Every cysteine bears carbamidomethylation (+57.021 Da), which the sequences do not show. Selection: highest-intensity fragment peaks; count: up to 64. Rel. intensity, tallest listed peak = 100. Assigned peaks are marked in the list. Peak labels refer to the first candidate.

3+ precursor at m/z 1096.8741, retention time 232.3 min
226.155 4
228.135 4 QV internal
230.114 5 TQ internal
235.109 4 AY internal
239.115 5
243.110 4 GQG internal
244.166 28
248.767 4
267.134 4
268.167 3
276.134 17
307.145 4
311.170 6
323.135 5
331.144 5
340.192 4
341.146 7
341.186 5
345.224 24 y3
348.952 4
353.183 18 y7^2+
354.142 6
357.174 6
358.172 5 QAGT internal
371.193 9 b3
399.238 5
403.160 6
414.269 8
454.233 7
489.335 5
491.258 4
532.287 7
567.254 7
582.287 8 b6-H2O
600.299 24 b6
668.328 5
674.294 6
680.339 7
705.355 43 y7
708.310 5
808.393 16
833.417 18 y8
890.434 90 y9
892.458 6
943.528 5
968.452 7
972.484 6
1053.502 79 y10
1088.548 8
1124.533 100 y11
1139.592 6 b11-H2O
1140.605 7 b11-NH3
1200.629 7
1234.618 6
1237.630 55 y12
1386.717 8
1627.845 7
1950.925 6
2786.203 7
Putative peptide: ELQAGTPLSLFGDTYETQVIAYGQGSSEGLR with an M+1 precursor [highly likely]
Molecular formula: C144H223N37O51 | Intensity explained: 65% | Protein match: 3-hydroxyanthranilate 3,4-dioxygenase (HAAO, P46952) | Protein's organism: Homo sapiens | Order taken from the database: E1-Q3, A4-T6, P7-V19, G25-E28, G29-R31

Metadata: The biological source of the sample is Homo sapiens. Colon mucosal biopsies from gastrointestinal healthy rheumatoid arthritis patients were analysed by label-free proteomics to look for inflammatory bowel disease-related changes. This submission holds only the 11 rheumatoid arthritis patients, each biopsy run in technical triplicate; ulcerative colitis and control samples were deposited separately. Sample details: material: colon mucosa biopsy; clinical group: rheumatoid arthritis, gastrointestinal healthy; method: label-free LC-MS/MS, Q Exactive Plus, positive DDA. Digestion enzyme: trypsin. Precursors were fragmented using HCD.